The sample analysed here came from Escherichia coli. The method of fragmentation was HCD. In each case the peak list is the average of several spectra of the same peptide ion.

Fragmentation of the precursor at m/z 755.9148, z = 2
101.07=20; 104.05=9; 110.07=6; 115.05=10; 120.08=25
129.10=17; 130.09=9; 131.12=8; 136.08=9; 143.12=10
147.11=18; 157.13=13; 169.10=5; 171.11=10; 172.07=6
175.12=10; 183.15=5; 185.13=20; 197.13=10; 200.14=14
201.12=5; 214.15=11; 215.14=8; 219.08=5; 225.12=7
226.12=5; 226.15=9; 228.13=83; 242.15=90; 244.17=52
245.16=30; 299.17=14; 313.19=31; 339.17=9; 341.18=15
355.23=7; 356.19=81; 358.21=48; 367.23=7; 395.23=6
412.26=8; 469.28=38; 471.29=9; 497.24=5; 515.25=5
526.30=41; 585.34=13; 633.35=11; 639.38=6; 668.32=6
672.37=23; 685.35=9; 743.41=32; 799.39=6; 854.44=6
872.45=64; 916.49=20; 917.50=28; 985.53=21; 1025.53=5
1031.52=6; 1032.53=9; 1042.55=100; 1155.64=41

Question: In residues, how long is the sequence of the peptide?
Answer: The peptide is 14 residues long.

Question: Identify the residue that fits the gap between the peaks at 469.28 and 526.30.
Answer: A residue mass of 57.02, that of glycine (G), matches the observed gap of 57.02.

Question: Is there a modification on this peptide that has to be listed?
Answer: Yes. Modification entry: carbamylation on the N-terminus.

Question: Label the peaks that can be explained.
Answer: 147.11 (y1+ +K) | 244.17 (y2+ +P) | 358.21 (y3+ +N) | 471.29 (y4+ +I) | 585.34 (y5+ +N) | 672.37 (y6+ +S) | 743.41 (y7+ +A) | 872.45 (y8+ +E) | 985.53 (y9+ +I) | 1042.55 (y10+ +G) | 1155.64 (y11+ +L) | 115.05 (b1+ +(carb)-A) | 228.13 (b2+ +L) | 356.19 (b3+ +Q) | 469.28 (b4+ +L) | 526.30 (b5+ +G) | 639.38 (b6+ +I) | 129.10 (y1-H2O+) | 130.09 (y1-NH3+) | 226.15 (y2-H2O+) | 341.18 (y3-NH3+) | 854.44 (y8-H2O+) | 1025.53 (y10-NH3+) | 633.35 (y12-H2O++) | 339.17 (b3-NH3+) | 200.14 (a2+) | 143.12 (int(LG-CO)) | 171.11 (int(LG)) | 214.15 (int(LQ-CO)) | 242.15 (int(LQ)) | 299.17 (int(QLG)) | 355.23 (int(LQL)) | 412.26 (int(LQLG)) | 101.07 (immonium Q)

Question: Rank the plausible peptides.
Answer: (carb)-ALQLGIEASNINPK (0.99)

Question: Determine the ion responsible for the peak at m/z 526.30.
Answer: m/z: 526.30 | Ion: b5+ | Description: the first 5 residues (ALQLG), charge 1+

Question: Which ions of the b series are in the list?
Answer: b1, b2, b3, b4, b5 and b6.

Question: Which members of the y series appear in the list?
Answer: y1, y2, y3, y4, y5, y6, y7, y8, y9, y10 and y11.

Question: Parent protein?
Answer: Xaa-Pro dipeptidase (pepQ, P21165), residues 136 to 149.